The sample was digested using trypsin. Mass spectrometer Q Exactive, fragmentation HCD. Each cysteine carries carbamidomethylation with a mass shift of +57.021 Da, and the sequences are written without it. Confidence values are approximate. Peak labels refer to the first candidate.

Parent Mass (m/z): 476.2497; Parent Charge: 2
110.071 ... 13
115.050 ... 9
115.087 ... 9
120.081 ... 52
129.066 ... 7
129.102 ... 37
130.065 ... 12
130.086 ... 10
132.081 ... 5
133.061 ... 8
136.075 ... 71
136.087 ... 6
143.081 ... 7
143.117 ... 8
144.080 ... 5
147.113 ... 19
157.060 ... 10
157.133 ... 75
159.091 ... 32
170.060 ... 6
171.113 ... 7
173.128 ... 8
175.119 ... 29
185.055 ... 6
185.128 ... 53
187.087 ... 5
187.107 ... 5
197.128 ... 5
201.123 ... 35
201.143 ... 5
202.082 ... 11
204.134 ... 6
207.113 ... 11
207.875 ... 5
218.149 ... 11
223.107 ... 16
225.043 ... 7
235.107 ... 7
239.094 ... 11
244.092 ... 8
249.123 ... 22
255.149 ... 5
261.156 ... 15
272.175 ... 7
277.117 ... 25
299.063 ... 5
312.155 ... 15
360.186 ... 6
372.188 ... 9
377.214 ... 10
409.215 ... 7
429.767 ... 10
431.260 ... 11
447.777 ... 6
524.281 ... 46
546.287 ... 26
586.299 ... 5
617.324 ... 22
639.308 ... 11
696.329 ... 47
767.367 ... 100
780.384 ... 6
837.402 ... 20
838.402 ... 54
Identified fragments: y7 (767.37), a2 (157.13), y8 (838.40), b2 (185.13), Imm-F (120.08), y6 (696.33), y4 (524.28), y1 (175.12), internal-FT (249.12), y5 (639.31), y3 (377.21), internal-AA-CO (115.09), internal-AGD (244.09), internal-AA (143.08), internal-AG (129.07), y3-NH3 (360.19)
Interpretation: LAAGDFTTR (0.99)
Molecular formula: C41H66N12O14
Monoisotopic mass: 950.4821 Da
Mass error: +2.8 ppm
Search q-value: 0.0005
Precursor neutral mass: 950.485 Da
Order not fixed by the main ion series: none